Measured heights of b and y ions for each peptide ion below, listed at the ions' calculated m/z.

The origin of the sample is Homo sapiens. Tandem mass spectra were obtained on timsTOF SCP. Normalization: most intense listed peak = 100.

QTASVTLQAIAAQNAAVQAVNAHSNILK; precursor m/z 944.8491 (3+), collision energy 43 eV
230.11 82 b2
260.20 68 y2
388.18 63 b4
487.25 85 b5
574.36 41 y5
701.38 41 b7
711.41 54 y6
718.40 54 y14++
839.46 98 y16++
874.97 89 y17++
900.48 98 b9
910.49 73 y18++
967.03 85 y19++
995.56 7 y9
1002.55 37 y20++
1013.56 62 b10
1066.58 99 y21++
1066.60 46 y10
1123.12 100 y22++
1173.61 50 b24++
1173.65 85 y23++
1194.66 61 y11
1293.73 29 y12

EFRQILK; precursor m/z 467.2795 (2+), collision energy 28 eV
433.22 72 b3
561.28 97 b4
657.44 64 y5
674.36 100 b5
787.45 26 b6

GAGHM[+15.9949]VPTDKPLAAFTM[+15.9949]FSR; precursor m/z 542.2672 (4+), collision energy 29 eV
262.15 73 y2
323.15 95 b4
409.22 99 y3
438.21 92 y7++
470.18 62 b5
556.25 60 y4
569.25 62 b6
578.79 100 y10++
657.30 53 y5
681.85 49 b14++
804.37 49 y6
946.45 7 y8

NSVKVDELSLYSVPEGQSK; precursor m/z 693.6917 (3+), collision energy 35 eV
323.16 28 y6++
419.22 100 y4
443.24 81 b8++
543.30 87 b10++
643.34 65 b6
645.32 74 y6
744.39 69 y7
831.42 49 y8
885.47 77 b8
972.50 68 b9
994.48 66 y9
1085.58 39 b10

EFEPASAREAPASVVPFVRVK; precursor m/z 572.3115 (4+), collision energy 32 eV
373.24 100 y6++
402.28 61 y3
648.42 66 y5
661.28 16 b6
745.47 61 y6
844.54 13 y7
943.61 32 y8

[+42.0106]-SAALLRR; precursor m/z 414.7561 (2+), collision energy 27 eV
272.12 100 b3
331.22 63 y2
385.21 38 b4
444.30 74 y3
498.29 51 b5
557.39 37 y4
628.43 39 y5
654.39 52 b6
699.46 48 y6

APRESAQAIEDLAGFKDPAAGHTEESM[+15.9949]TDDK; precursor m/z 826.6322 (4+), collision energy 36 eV
406.21 7 b8++
462.75 78 b9++
527.27 39 b10++
705.35 71 b14++
740.37 61 b7
752.81 95 y14++
811.41 58 b8
970.37 60 y8
976.42 100 y18++
1011.94 58 y19++
1071.41 35 y9
1125.99 49 y21++
1190.52 60 y22++
1382.12 7 y26++

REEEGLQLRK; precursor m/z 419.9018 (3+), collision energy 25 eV
272.62 74 b4++
303.21 57 y2
357.73 73 y6++
415.19 72 b3
416.30 55 y3
544.24 53 b4
544.36 81 y4
601.26 100 b5
714.34 99 b6
714.46 40 y6

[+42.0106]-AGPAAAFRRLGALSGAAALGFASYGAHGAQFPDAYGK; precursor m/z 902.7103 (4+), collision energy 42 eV
367.20 71 y3
463.22 7 y8++
553.26 68 y5
595.78 96 y11++
650.31 92 y6
797.38 41 y7
820.38 62 y16++
911.51 100 b20++
925.44 56 y8
978.97 83 y19++
1064.08 90 b23++
1261.60 31 y12
1318.62 68 y13

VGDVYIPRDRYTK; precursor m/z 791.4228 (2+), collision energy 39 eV
567.32 100 y4
647.34 83 b6
682.35 76 y5
900.49 46 b8
935.51 27 y7
1435.73 52 b12

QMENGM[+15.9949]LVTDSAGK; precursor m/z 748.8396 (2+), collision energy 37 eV
260.11 100 b2
389.15 89 b3
578.28 66 y6
677.35 94 y7
790.43 72 y8
994.49 93 y10

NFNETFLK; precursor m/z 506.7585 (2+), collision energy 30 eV
260.20 21 y2
262.12 8 b2
376.16 44 b3
407.27 79 y3
505.20 40 b4
508.31 31 y4
606.25 33 b5
637.36 46 y5
751.40 100 y6
898.47 18 y7